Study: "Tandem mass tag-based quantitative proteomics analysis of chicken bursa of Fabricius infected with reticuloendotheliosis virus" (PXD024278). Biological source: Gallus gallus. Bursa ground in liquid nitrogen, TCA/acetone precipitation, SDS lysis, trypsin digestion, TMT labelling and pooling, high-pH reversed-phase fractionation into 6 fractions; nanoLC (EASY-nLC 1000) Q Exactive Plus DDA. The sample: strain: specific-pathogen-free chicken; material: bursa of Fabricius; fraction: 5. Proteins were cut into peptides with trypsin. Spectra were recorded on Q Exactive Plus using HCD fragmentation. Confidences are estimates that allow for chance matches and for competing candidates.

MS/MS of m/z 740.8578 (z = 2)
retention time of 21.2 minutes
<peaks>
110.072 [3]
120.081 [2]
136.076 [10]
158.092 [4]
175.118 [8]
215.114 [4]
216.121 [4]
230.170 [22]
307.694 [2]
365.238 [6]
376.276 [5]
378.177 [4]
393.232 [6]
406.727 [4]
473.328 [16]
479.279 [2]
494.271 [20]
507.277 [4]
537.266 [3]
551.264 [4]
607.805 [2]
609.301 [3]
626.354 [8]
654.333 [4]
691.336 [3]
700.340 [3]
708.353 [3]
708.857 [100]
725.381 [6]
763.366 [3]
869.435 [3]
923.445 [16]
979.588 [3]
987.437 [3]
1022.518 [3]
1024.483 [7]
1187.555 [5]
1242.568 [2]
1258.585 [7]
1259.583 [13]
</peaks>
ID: [+229.1629]-YNFAM[+15.9949]DVYGR 99%
Mods: a TMT 6/10/11-plex tag on the N-terminus and oxidation on M5; Molecular formula: C64[13C]4H98N15[15N]O19S; Calculated monoisotopic mass: 1479.7019 Da; Mass error: -0.6 ppm; Bond coverage: 6 of 9; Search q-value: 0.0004; Protein match: Nucleoporin 210 (NUP210, A0A8V1A6M1); Protein positions: 1233-1242; Observed mass: 1479.701 Da; Residues the ladder does not order: F3-A4, V7-G9
Fragment assignments:
<peaks>
110.072 [3] ?
120.081 [2] F immonium
136.076 [10] Y immonium
158.092 [4] y1-NH3
175.118 [8] y1
215.114 [4] y2-NH3
216.121 [4] ?
230.170 [22] tag ion
307.694 [2] ?
365.238 [6] a1
376.276 [5] ?
378.177 [4] y3-NH3
393.232 [6] b1
406.727 [4] ?
473.328 [16] ?
479.279 [2] a2
494.271 [20] y4
507.277 [4] b2
537.266 [3] ?
551.264 [4] ?
607.805 [2] ?
609.301 [3] y5
626.354 [8] a3
654.333 [4] ?
691.336 [3] ?
700.340 [3] ?
708.353 [3] b4-NH3
708.857 [100] precursor-CH4SO^2
725.381 [6] b4
763.366 [3] y7-CH4SO
869.435 [3] ?
923.445 [16] b6-CH4SO
979.588 [3] ?
987.437 [3] b6
1022.518 [3] b7-CH4SO
1024.483 [7] y9-CH4SO
1187.555 [5] ?
1242.568 [2] ?
1258.585 [7] ?
1259.583 [13] ?
</peaks>